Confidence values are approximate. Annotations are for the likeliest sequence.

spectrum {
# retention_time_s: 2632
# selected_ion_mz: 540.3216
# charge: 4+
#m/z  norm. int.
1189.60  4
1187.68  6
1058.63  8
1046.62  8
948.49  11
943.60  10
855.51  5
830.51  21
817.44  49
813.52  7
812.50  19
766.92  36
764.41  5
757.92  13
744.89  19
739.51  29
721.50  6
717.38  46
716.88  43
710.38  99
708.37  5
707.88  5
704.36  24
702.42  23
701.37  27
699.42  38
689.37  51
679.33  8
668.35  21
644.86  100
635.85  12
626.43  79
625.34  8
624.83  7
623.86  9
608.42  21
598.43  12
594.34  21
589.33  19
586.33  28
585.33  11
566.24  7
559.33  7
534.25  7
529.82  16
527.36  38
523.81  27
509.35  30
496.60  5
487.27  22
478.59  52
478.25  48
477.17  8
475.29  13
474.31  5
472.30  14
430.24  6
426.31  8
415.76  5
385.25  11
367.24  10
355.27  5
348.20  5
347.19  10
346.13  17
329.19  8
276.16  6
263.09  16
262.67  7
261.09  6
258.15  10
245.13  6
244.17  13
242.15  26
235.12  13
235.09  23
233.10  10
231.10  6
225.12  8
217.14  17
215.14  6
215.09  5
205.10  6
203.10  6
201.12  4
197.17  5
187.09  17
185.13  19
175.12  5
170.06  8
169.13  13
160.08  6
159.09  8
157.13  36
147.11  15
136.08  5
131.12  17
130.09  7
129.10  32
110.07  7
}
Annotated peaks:
| m/z | ion |
|---|---|
| 147.11 | y1 |
| 276.16 | y2 |
| 347.19 | y3 |
| 475.29 | y4 |
| 589.33 | y5 |
| 702.42 | y6 |
| 830.51 | y7 |
| 415.76 | y7^2+ |
| 943.60 | y8 |
| 472.30 | y8^2+ |
| 1058.63 | y9 |
| 529.82 | y9^2+ |
| 594.34 | y10^2+ |
| 644.86 | y11^2+ |
| 430.24 | y11^3+ |
| 710.38 | y12^2+ |
| 766.92 | y13^2+ |
| 355.27 | b3 |
| 426.31 | b4 |
| 527.36 | b5 |
| 626.43 | b6 |
| 739.51 | b7 |
| 129.10 | y1-H2O |
| 130.09 | y1-NH3 |
| 258.15 | y2-H2O |
| 812.50 | y7-H2O |
| 585.33 | y10-H2O^2+ |
| 635.85 | y11-H2O^2+ |
| 701.37 | y12-H2O^2+ |
| 757.92 | y13-H2O^2+ |
| 169.13 | b3-H2O^2+ |
| 509.35 | b5-H2O |
| 608.42 | b6-H2O |
| 721.50 | b7-H2O |
| 598.43 | a6 |
| 157.13 | int. IA-CO |
| 185.13 | int. IA |
| 201.12 | int. TV |
| 203.10 | int. TE-CO |
| 205.10 | int. MT-CO |
| 215.09 | int. MT-H2O |
| 217.14 | int. LM-CO |
| 231.10 | int. TE |
| 233.10 | int. MT |
| 245.13 | int. LM |
| 346.13 | int. TED |
| 385.25 | int. IATV |
| 477.17 | int. MTED |
Assignment: KIIATVLMTEDIKLNKAEK [almost certain]
Chemical formula: C96H172N24O29S | Mass error: +6.0 ppm | From protein: Eukaryotic translation initiation factor 4 gamma 1 (EIF4G1, Q04637) | Protein positions: 714-732 | Order not shown by the fragments: K1-I3

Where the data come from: Biological source: Homo sapiens. Enzymatic digestion was performed using trypsin. Fragmentation was carried out by HCD.